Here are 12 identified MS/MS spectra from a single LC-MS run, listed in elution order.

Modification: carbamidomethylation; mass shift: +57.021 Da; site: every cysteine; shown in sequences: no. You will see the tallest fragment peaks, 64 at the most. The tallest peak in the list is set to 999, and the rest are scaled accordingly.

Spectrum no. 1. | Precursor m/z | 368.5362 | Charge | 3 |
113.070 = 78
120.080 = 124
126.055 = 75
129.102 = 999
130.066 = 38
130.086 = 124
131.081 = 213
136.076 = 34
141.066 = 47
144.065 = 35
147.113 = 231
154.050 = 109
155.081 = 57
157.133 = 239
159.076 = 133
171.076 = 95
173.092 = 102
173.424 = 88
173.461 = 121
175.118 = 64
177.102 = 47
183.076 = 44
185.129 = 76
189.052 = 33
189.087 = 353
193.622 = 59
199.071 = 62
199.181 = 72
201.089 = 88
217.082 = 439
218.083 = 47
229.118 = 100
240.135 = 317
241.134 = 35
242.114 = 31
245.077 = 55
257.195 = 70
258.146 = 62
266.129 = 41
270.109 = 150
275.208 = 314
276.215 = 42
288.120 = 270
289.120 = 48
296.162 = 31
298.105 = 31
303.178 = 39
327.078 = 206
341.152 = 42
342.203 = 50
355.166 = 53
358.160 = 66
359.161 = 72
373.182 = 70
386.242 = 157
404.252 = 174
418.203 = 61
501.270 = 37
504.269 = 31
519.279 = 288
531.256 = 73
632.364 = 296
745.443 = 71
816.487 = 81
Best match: ASEAIIDEKK
Reliability: secure, 99%
Alternatives: none
PTMs: none; Mass error: -0.2 ppm
Peak identities:
m/z 129.102: y1-H2O
m/z 275.208: y2
m/z 632.364: y5
m/z 519.279: y4
m/z 288.120: b3
m/z 147.113: y1
m/z 131.081: a2
m/z 404.252: y3
m/z 386.242: y3-H2O
m/z 270.109: b3-H2O
m/z 159.076: b2
m/z 130.086: y1-NH3
m/z 816.487: y7
m/z 359.161: b4
m/z 745.443: y6
m/z 257.195: y2-H2O
m/z 358.160: internal-IDE
m/z 193.622: y3-H2O 2+
m/z 342.203: internal-IID
m/z 141.066: b2-H2O
m/z 341.152: b4-H2O
m/z 501.270: y4-H2O

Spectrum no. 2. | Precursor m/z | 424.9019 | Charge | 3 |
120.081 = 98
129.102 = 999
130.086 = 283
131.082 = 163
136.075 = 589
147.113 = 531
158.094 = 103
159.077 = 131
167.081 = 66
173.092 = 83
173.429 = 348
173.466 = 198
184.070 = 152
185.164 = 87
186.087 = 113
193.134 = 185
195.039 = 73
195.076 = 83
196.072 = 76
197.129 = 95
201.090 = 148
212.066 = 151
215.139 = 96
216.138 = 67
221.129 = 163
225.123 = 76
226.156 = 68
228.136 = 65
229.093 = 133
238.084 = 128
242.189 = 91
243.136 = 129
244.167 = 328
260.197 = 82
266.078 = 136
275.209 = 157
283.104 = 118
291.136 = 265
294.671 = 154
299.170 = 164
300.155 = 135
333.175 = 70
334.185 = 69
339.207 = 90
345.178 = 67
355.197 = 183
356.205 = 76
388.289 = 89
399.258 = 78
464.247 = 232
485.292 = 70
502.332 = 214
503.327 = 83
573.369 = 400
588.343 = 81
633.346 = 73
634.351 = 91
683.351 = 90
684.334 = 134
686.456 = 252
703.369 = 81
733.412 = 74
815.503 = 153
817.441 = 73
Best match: NNASAEIANLKK
Reliability: secure, 99%
Alternatives: none
PTMs: none; Mass error: +0.4 ppm
Peak identities:
m/z 129.102: y1-H2O
m/z 147.113: y1
m/z 573.369: y5
m/z 130.086: y1-NH3
m/z 686.456: y6
m/z 502.332: y4
m/z 299.170: internal-IAN
m/z 275.209: y2
m/z 815.503: y7
m/z 212.066: b2-NH3
m/z 229.093: b2
m/z 283.104: b3-NH3
m/z 388.289: y3

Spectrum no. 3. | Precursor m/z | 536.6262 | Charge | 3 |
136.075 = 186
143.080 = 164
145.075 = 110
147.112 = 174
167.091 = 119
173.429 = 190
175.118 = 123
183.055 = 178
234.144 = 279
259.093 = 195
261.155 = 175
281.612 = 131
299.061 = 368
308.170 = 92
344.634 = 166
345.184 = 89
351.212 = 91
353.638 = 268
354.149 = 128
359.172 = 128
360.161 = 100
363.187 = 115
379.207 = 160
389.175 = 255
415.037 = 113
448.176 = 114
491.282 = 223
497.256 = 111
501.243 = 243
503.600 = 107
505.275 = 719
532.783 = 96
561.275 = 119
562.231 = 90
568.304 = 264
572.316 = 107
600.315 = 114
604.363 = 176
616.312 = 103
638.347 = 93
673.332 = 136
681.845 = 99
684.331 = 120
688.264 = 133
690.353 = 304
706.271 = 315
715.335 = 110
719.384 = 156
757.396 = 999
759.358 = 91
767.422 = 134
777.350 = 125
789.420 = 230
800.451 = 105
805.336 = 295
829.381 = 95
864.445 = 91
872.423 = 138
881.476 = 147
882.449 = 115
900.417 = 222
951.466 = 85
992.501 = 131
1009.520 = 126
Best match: VKEEIQNYIKESK
Reliability: secure, 99%
Alternatives: none
PTMs: none; Mass error: +0.1 ppm
Peak identities:
m/z 505.275: y8 2+
m/z 234.144: y2
m/z 491.282: y4
m/z 136.075: imm Y
m/z 604.363: y5
m/z 147.112: y1
m/z 881.476: y7
m/z 767.422: y6
m/z 992.501: y8-NH3
m/z 1009.520: y8
m/z 363.187: y3
m/z 503.600: y12 3+
m/z 681.845: y11-H2O 2+
m/z 864.445: y7-NH3

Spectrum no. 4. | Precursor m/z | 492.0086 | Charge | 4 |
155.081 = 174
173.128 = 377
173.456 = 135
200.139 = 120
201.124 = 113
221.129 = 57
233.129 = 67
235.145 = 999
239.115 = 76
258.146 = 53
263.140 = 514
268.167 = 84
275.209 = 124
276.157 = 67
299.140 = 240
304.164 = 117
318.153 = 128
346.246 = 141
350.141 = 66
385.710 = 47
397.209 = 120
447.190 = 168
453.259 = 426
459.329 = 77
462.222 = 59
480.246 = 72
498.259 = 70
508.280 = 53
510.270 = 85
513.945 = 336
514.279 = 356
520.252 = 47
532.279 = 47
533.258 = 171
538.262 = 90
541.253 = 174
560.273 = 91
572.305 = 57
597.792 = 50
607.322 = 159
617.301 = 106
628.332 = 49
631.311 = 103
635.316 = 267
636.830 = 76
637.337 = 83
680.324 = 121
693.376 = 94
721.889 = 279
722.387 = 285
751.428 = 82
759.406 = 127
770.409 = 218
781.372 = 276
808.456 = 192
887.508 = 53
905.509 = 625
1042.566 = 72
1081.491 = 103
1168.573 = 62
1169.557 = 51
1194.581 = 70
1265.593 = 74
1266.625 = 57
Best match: VYYPGLETHPGYEIAKK
Reliability: secure, 99%
Alternatives: none
PTMs: none; Mass error: +0.5 ppm
Peak identities:
m/z 235.145: a2
m/z 905.509: y8
m/z 263.140: b2
m/z 453.259: y8 2+
m/z 514.279: y14 3+ isotope
m/z 513.945: y14 3+
m/z 722.387: y13 2+ isotope
m/z 721.889: y13 2+
m/z 635.316: internal-PGLETH
m/z 770.409: y14 2+
m/z 808.456: y7
m/z 155.081: internal-PG
m/z 447.190: internal-PGYE
m/z 346.246: y3
m/z 275.209: y2
m/z 680.324: b12-H2O 2+
m/z 200.139: internal-AK
m/z 397.209: internal-PGLE
m/z 631.311: internal-PGYEIA
m/z 693.376: y12 2+
m/z 560.273: internal-PGYEI
m/z 268.167: internal-PGL
m/z 637.337: y11 2+ isotope
m/z 751.428: y6
m/z 459.329: y4
m/z 239.115: internal-TH
m/z 636.830: y11 2+
m/z 1042.566: y9
m/z 498.259: internal-PGLET
m/z 572.305: y10 2+
m/z 887.508: y8-H2O
m/z 628.332: y11-NH3 2+
m/z 385.710: y14 4+

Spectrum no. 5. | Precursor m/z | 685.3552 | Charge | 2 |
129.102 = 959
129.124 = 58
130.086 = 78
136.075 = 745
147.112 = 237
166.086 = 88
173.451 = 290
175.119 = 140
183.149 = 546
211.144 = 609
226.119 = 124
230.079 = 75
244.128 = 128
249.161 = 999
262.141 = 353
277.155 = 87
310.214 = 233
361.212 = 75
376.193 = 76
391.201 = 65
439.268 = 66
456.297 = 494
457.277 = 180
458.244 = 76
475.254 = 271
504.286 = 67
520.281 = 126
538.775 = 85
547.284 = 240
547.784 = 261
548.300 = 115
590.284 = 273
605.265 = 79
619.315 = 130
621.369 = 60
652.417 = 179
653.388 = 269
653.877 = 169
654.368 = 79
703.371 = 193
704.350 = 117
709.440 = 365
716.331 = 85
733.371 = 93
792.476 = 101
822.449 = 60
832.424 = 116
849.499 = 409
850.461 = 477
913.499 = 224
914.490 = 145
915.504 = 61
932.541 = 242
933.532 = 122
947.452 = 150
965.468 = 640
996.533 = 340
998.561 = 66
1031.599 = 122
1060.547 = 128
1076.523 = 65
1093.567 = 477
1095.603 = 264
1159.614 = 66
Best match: YIKDFIDNVDK
Reliability: secure, 99%
Alternatives: none
PTMs: none; Mass error: +2.4 ppm
Peak identities:
m/z 249.161: a2
m/z 129.102: y1-H2O
m/z 136.075: imm Y
m/z 965.468: y8
m/z 1093.567: y9
m/z 262.141: y2
m/z 590.284: y5
m/z 475.254: y4
m/z 547.784: y9 2+ isotope
m/z 547.284: y9 2+
m/z 147.112: y1
m/z 703.371: y6
m/z 947.452: y8-H2O
m/z 244.128: y2-H2O
m/z 520.281: b4
m/z 832.424: y7-H2O
m/z 277.155: b2
m/z 538.775: y9-NH3 2+
m/z 130.086: y1-NH3
m/z 361.212: y3
m/z 504.286: internal-IKDF
m/z 1076.523: y9-NH3
m/z 391.201: internal-KDF

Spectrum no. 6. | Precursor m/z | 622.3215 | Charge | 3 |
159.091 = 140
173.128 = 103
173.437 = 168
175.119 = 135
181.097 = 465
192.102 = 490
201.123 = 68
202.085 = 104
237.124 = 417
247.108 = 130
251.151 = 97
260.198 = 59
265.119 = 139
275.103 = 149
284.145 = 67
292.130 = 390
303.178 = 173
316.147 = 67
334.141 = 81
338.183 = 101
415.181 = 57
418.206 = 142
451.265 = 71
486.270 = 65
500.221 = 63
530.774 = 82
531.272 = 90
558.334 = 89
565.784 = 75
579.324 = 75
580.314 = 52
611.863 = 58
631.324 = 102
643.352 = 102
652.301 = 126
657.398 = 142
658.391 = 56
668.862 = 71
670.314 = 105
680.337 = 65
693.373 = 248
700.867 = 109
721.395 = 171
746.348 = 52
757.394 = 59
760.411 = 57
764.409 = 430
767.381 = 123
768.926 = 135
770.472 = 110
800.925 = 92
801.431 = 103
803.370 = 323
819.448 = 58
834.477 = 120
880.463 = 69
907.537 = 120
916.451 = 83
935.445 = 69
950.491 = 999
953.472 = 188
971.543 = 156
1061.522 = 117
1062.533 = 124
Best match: YTSLDSNLHIVSQM[Oxidation]LK
Reliability: secure, 99%
Alternatives: none
PTMs: oxidation on M14; Mass error: +1.4 ppm
Peak identities:
m/z 237.124: a2
m/z 721.395: y6
m/z 971.543: y8
m/z 657.398: y6-CH4SO
m/z 265.119: b2
m/z 768.926: y14-CH4SO 2+
m/z 247.108: b2-H2O
m/z 834.477: y7
m/z 907.537: y8-CH4SO
m/z 700.867: y12 2+
m/z 801.431: y14 2+ isotope
m/z 643.352: y11 2+
m/z 800.925: y14 2+
m/z 334.141: b3-H2O
m/z 486.270: y8 2+
m/z 260.198: y2

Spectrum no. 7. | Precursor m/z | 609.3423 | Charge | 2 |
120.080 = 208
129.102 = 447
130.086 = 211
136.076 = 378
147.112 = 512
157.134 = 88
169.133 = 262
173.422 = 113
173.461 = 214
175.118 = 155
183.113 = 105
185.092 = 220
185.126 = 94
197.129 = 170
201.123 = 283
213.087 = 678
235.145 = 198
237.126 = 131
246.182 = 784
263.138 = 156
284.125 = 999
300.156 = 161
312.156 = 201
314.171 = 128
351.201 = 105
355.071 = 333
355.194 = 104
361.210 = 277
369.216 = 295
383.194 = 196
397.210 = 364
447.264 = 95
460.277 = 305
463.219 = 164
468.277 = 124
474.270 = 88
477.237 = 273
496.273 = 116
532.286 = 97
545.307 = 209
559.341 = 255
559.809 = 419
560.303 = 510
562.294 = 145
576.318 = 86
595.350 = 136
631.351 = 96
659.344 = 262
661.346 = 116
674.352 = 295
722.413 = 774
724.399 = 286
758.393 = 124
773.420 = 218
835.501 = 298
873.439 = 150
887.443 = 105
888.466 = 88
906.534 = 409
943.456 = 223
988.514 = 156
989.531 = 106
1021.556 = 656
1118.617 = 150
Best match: VPDAIYVVDVK
Reliability: secure, 99%
Alternatives: none
PTMs: none; Mass error: -0.2 ppm
Peak identities:
m/z 284.125: internal-PDA
m/z 246.182: y2
m/z 722.413: y6
m/z 213.087: internal-PD
m/z 1021.556: y9
m/z 147.112: y1
m/z 129.102: y1-H2O
m/z 559.809: y10 2+
m/z 906.534: y8
m/z 136.076: imm Y
m/z 397.210: internal-PDAI
m/z 460.277: y4
m/z 835.501: y7
m/z 361.210: y3
m/z 477.237: internal-YVVD
m/z 169.133: a2
m/z 659.344: b6
m/z 559.341: y5
m/z 185.092: internal-PD-CO
m/z 130.086: y1-NH3
m/z 312.156: b3
m/z 235.145: internal-YV-CO
m/z 383.194: b4
m/z 197.129: b2
m/z 463.219: internal-DAIY
m/z 300.156: internal-DAI
m/z 263.138: internal-YV
m/z 1118.617: y10
m/z 314.171: internal-VVD
m/z 496.273: b5
m/z 631.351: a6
m/z 447.264: internal-AIYV

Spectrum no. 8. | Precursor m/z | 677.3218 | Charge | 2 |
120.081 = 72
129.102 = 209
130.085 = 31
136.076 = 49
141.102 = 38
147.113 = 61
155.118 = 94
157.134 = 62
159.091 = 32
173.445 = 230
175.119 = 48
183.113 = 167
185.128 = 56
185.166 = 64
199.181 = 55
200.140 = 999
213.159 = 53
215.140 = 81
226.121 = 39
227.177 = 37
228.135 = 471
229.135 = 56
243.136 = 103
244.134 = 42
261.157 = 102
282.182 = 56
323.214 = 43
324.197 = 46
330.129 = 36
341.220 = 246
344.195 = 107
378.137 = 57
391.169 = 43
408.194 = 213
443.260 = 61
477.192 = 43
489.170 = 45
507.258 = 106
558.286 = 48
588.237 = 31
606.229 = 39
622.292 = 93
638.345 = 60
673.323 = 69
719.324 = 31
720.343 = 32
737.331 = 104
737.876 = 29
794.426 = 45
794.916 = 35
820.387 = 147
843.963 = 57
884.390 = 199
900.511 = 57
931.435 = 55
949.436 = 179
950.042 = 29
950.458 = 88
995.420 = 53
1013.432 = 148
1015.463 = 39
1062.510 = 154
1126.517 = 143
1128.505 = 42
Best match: NLLEFDDVM[Oxidation]NK
Reliability: secure, 99%
Alternatives: none
PTMs: oxidation on M9; Mass error: +0.6 ppm
Peak identities:
m/z 200.140: a2
m/z 228.135: b2
m/z 341.220: b3
m/z 408.194: y3
m/z 129.102: y1-H2O
m/z 884.390: y7
m/z 949.436: y8-CH4SO
m/z 1062.510: y9-CH4SO
m/z 1013.432: y8
m/z 820.387: y7-CH4SO
m/z 1126.517: y9
m/z 344.195: y3-CH4SO
m/z 507.258: y4
m/z 243.136: internal-LE
m/z 261.157: y2
m/z 622.292: y5
m/z 215.140: internal-LE-CO
m/z 120.081: imm F
m/z 673.323: y6-CH4SO
m/z 147.113: y1
m/z 199.181: internal-LL-CO
m/z 995.420: y8-H2O
m/z 324.197: b3-NH3
m/z 323.214: b3-H2O
m/z 391.169: y3-NH3
m/z 244.134: y2-NH3
m/z 227.177: internal-LL
m/z 330.129: internal-DDV
m/z 130.085: y1-NH3

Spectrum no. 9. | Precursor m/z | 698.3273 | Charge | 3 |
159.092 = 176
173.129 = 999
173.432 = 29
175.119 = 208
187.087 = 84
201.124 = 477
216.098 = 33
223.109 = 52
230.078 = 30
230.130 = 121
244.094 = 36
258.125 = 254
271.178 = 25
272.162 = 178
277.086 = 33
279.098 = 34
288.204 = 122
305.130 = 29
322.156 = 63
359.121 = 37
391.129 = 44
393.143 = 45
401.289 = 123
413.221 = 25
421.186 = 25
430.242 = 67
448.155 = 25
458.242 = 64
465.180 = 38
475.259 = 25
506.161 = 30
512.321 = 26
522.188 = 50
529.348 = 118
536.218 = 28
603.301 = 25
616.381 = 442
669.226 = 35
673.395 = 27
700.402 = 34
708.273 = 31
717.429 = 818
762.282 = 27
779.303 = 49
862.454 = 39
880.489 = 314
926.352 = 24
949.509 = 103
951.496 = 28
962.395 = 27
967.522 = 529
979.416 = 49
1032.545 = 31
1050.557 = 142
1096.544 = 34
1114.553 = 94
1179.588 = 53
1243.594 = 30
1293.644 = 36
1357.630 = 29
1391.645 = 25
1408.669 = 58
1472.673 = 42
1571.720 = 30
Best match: TVAWYDNEM[Oxidation]SYTSQLIR
Reliability: secure, 99%
Alternatives: none
PTMs: oxidation on M9; Mass error: +1.4 ppm
Peak identities:
m/z 173.129: a2
m/z 717.429: y6
m/z 967.522: y8
m/z 201.124: b2
m/z 616.381: y5
m/z 880.489: y7
m/z 258.125: internal-AW
m/z 175.119: y1
m/z 272.162: b3
m/z 159.092: imm W
m/z 1050.557: y9-CH4SO
m/z 401.289: y3
m/z 288.204: y2
m/z 230.130: internal-AW-CO
m/z 529.348: y4
m/z 949.509: y8-H2O
m/z 1114.553: y9
m/z 458.242: b4
m/z 1408.669: y12-CH4SO
m/z 522.188: internal-YDNE
m/z 979.416: b8
m/z 393.143: internal-YDN
m/z 391.129: internal-NEM[Oxidation]
m/z 1472.673: y12
m/z 465.180: internal-WYD
m/z 359.121: internal-DNE
m/z 1293.644: y11-CH4SO
m/z 244.094: internal-NE
m/z 1096.544: y9-H2O
m/z 700.402: y6-NH3
m/z 279.098: internal-YD
m/z 216.098: internal-SQ
m/z 277.086: internal-EM[Oxidation]
m/z 1243.594: y10
m/z 230.078: internal-DN
m/z 1357.630: y11
m/z 536.218: internal-AWYD
m/z 962.395: b8-NH3
m/z 512.321: y4-NH3
m/z 475.259: y8-H2O 2+
m/z 603.301: b5-H2O
m/z 271.178: y2-NH3
m/z 421.186: internal-AWY

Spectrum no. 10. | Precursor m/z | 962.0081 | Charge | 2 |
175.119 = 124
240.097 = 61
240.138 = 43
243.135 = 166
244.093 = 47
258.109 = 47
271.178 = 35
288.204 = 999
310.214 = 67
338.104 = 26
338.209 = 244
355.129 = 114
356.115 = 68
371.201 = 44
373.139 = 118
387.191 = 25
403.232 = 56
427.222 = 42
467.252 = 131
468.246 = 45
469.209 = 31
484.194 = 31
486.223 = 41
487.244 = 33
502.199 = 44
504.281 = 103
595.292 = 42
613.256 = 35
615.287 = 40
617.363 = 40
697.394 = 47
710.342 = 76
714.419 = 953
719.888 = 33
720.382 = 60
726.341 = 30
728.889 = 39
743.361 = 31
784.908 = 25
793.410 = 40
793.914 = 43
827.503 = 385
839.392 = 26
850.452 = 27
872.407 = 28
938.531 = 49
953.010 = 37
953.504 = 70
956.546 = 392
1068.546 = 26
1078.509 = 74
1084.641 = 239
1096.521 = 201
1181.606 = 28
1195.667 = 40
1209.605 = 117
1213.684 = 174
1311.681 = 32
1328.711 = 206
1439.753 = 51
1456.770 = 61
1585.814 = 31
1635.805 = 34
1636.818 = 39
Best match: [Gln->pyro-Glu]-QLLEQDEKELPITDLR
Reliability: secure, 99%
Alternatives: none
PTMs: cyclisation to pyroglutamate on the N-terminus; Mass error: +1.0 ppm
Peak identities:
m/z 288.204: y2
m/z 714.419: y6
m/z 956.546: y8
m/z 827.503: y7
m/z 338.209: b3
m/z 1084.641: y9
m/z 1328.711: y11
m/z 1096.521: b9
m/z 1213.684: y10
m/z 243.135: internal-LE
m/z 467.252: b4
m/z 175.119: y1
m/z 373.139: internal-EQD
m/z 1209.605: b10
m/z 355.129: internal-EQD-H2O
m/z 504.281: y4
m/z 710.342: b6
m/z 1078.509: b9-H2O
m/z 953.504: parent-NH3 2+
m/z 310.214: a3
m/z 240.097: internal-EQ-H2O
m/z 1456.770: y12
m/z 720.382: y12-NH3 2+
m/z 403.232: y3
m/z 1439.753: y12-NH3
m/z 938.531: y8-H2O
m/z 258.109: internal-EQ
m/z 697.394: y6-NH3
m/z 244.093: internal-QD
m/z 793.914: y13 2+ isotope
m/z 427.222: internal-PITD
m/z 486.223: internal-LEQD
m/z 1195.667: y10-H2O
m/z 617.363: y5
m/z 793.410: y13 2+
m/z 1636.818: b14 isotope
m/z 728.889: y12 2+
m/z 953.010: parent-H2O 2+
m/z 271.178: y2-NH3
m/z 1635.805: b14
m/z 719.888: y12-H2O 2+
m/z 1311.681: y11-NH3
m/z 1585.814: y13
m/z 1181.606: a10
m/z 387.191: internal-EKE

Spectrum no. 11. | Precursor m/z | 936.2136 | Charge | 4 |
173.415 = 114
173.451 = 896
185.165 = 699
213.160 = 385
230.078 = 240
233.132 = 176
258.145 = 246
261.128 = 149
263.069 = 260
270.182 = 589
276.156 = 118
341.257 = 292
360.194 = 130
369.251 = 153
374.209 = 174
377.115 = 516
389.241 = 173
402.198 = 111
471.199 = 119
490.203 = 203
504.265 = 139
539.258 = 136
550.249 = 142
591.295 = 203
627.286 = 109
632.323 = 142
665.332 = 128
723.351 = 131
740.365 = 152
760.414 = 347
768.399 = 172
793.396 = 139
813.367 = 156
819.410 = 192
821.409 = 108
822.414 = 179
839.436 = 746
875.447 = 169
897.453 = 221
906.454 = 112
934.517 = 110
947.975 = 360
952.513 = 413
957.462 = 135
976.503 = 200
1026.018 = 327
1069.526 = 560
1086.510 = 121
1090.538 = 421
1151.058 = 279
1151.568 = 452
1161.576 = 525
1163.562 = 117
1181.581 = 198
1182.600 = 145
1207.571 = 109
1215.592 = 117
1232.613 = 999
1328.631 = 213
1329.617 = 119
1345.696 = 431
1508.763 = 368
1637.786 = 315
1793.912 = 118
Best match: VIGVGGGGGNAINDM[Oxidation]LYSGVTGVEYIAANTDKQDLEK
Reliability: secure, 99%
Alternatives: none
PTMs: oxidation on M15; Mass error: +1.3 ppm
Peak identities:
m/z 1232.613: y11
m/z 839.436: b11
m/z 185.165: a2
m/z 270.182: b3
m/z 1069.526: y20 2+
m/z 1161.576: y10
m/z 377.115: internal-NDM[Oxidation]
m/z 1151.568: y21 2+ isotope
m/z 1345.696: y12
m/z 1090.538: y9
m/z 952.513: b12
m/z 213.160: b2
m/z 1508.763: y13
m/z 947.975: y17 2+
m/z 760.414: y6
m/z 1026.018: y19 2+
m/z 1637.786: y14
m/z 341.257: a4
m/z 1151.058: y21 2+
m/z 263.069: internal-DM[Oxidation]
m/z 258.145: y2-H2O
m/z 230.078: internal-ND
m/z 897.453: y16 2+
m/z 1328.631: b15
m/z 976.503: y8
m/z 1181.581: b14
m/z 819.410: y14 2+
m/z 822.414: b11-NH3
m/z 233.132: internal-M[Oxidation]L-CO
m/z 389.241: y3
m/z 768.399: b10
m/z 875.447: y7
m/z 369.251: b4
m/z 261.128: internal-M[Oxidation]L
m/z 632.323: y5
m/z 504.265: y4
m/z 665.332: y18 3+
m/z 1329.617: y24-H2O 2+
m/z 1793.912: y16
m/z 276.156: y2
m/z 1163.562: b14-H2O
m/z 1215.592: y11-NH3
m/z 934.517: b12-H2O

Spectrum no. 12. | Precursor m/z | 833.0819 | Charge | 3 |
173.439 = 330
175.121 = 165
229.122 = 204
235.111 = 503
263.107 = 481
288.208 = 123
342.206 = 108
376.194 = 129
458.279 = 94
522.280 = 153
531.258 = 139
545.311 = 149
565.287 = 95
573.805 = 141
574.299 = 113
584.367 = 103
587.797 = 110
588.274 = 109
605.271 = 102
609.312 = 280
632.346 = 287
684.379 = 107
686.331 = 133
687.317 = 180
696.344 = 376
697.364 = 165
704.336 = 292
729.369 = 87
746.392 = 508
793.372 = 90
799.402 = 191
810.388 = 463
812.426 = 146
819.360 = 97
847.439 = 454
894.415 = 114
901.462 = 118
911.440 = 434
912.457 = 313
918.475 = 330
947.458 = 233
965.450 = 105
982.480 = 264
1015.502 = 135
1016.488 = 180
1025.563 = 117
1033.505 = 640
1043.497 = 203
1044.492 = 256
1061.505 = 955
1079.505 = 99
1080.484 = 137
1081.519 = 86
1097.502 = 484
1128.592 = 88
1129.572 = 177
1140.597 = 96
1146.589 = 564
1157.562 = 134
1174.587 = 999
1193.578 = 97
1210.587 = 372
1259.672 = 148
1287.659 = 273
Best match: DFIDNVDKNIIIDATNSSSM[Oxidation]LR
Reliability: secure, 99%
Alternatives: none
PTMs: oxidation on M20; Mass error: +2.9 ppm
Peak identities:
m/z 1174.587: b10
m/z 1061.505: b9
m/z 1033.505: a9
m/z 1146.589: a10
m/z 746.392: y7-CH4SO
m/z 235.111: a2
m/z 1097.502: y10
m/z 263.107: b2
m/z 810.388: y7
m/z 847.439: y8-CH4SO
m/z 911.440: y8
m/z 696.344: y6
m/z 1210.587: y11
m/z 918.475: y9-CH4SO
m/z 704.336: b6
m/z 632.346: y6-CH4SO
m/z 609.312: y5
m/z 1287.659: b11
m/z 982.480: y9
m/z 1044.492: b9-NH3
m/z 947.458: b8
m/z 229.122: internal-ID
m/z 1043.497: b9-H2O
m/z 687.317: b6-NH3
m/z 175.121: y1
m/z 522.280: y4
m/z 545.311: y5-CH4SO
m/z 1259.672: a11
m/z 531.258: b9 2+
m/z 1080.484: y10-NH3
m/z 1157.562: b10-NH3
m/z 686.331: b6-H2O
m/z 376.194: b3
m/z 288.208: y2
m/z 901.462: b16 2+
m/z 894.415: y8-NH3
m/z 587.797: b10 2+
m/z 342.206: internal-IID
m/z 965.450: y9-NH3
m/z 605.271: b5
m/z 1079.505: y10-H2O
m/z 1193.578: y11-NH3
m/z 819.360: b7
m/z 458.279: y4-CH4SO
m/z 793.372: y7-NH3

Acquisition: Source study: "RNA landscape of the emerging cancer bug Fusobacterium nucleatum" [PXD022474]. Material from Fusobacterium nucleatum subsp. nucleatum ATCC 23726 was analysed. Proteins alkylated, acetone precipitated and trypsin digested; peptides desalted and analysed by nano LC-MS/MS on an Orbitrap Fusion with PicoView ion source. The sample: strain: ATCC 23726. Peptides were produced with trypsin as the protease. The fragmentation method was HCD, and the measurements were made on Orbitrap Fusion.